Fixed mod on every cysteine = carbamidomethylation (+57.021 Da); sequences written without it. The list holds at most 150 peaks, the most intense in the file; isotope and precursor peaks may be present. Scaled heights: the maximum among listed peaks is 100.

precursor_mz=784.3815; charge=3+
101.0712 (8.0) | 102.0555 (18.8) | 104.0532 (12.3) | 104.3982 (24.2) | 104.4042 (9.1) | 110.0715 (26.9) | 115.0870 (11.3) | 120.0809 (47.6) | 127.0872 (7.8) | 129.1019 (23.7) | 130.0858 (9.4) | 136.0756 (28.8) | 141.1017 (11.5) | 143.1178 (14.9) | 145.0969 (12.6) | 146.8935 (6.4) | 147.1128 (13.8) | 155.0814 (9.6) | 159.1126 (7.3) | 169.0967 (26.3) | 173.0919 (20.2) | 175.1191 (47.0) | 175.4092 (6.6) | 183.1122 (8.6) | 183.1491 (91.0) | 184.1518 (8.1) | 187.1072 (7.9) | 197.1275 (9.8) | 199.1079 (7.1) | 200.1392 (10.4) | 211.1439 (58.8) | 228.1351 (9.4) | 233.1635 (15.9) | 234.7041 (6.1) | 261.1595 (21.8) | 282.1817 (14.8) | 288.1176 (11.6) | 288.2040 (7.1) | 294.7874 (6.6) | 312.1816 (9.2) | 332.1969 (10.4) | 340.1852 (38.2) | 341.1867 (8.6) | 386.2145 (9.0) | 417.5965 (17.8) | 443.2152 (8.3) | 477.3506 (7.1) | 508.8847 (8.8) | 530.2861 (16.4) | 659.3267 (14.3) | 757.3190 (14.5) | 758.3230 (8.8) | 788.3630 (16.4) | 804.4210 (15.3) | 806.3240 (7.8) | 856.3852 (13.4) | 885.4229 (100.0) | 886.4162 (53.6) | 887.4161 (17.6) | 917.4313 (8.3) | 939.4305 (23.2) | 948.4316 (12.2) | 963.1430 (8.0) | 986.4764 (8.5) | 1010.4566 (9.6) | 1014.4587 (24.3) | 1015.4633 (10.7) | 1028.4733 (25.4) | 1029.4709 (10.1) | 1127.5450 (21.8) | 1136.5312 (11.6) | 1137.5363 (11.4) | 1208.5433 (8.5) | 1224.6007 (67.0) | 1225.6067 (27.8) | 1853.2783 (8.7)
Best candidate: APIEGCEVTAVPLEPEEAFHR (high, 99%)
PTMs: only the fixed ones; Formula: C103H159N27O34S; Monoisotopic mass: 2350.1263 Da; Intensity explained: 63%; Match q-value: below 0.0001; Source protein: NMT1/THI5 domain protein (L490_0136, A0ABR4RN61); Protein positions: 25-45; Neutral mass: 2350.123 Da
What each peak is: 175.12 -> y1+, 312.18 -> y2+, 530.29 -> y4+, 659.33 -> y5+, 788.36 -> y6+, 885.42 -> y7+, 443.22 -> y7++, 1014.46 -> y8+, 169.10 -> b2+, 282.18 -> b3+, 757.32 -> b7+, 856.39 -> b8+, 1028.47 -> b10+, 1127.55 -> b11+, 1224.60 -> b12+, 939.43 -> b9-H2O+, 1010.46 -> b10-H2O+, 141.10 -> a2+, 145.10 -> internal TA-CO, 155.08 -> internal TA-H2O, 173.09 -> internal TA, 183.15 -> internal PI-CO, 197.13 -> internal VP, 211.14 -> internal PI, 340.19 -> internal PIE, 102.06 -> Imm-E, 110.07 -> Imm-H, 120.08 -> Imm-F, 184.15 -> internal PI-CO isotope, 341.19 -> internal PIE isotope, 758.32 -> b7+ isotope, 1015.46 -> y8+ isotope, 1029.47 -> b10+ isotope, 1225.61 -> b12+ isotope

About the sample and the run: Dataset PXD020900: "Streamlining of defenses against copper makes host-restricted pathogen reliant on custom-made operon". The sample was taken from Bordetella bronchiseptica. The sample: material: cells; medium: Stainer-Scholte medium. The proteins were cleaved with trypsin. Acquired on Q Exactive.